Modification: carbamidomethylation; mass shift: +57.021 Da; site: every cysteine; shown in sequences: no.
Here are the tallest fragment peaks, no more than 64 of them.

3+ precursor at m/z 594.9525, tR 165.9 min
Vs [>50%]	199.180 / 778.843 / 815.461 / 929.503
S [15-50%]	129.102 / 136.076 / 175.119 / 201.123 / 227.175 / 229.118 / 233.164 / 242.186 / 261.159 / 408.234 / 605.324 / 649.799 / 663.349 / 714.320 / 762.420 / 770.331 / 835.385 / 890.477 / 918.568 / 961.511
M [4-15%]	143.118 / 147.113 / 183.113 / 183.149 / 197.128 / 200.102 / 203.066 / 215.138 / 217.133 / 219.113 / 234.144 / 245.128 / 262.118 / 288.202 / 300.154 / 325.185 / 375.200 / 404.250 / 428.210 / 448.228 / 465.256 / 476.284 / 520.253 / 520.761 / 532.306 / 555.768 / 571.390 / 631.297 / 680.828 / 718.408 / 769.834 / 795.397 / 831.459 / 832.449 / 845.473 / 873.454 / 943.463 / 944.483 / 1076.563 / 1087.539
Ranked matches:
* LLEEGMAGDNCGLLLR and a sodium ion in place of a proton (+21.982 Da), position not fixed by the fragments: highly likely
Precursor neutral mass: 1781.836 Da
Fragment matches: y1 = 175.119, y2 = 288.202, y5 = 571.390, y7 = 845.473, y9++ = 520.253, y10++ = 555.768, y12++ = 649.799, y13++ = 714.320, y14++ = 778.843, y15++ = 835.385, b2 = 227.175, y14-H2O++ = 769.834, y14-NH3++ = 770.331, a2 = 199.180

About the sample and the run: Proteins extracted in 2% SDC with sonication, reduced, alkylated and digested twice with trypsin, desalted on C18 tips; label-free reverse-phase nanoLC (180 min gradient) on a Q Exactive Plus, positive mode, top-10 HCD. Peptides were generated by digestion with trypsin. The fragmentation method was HCD.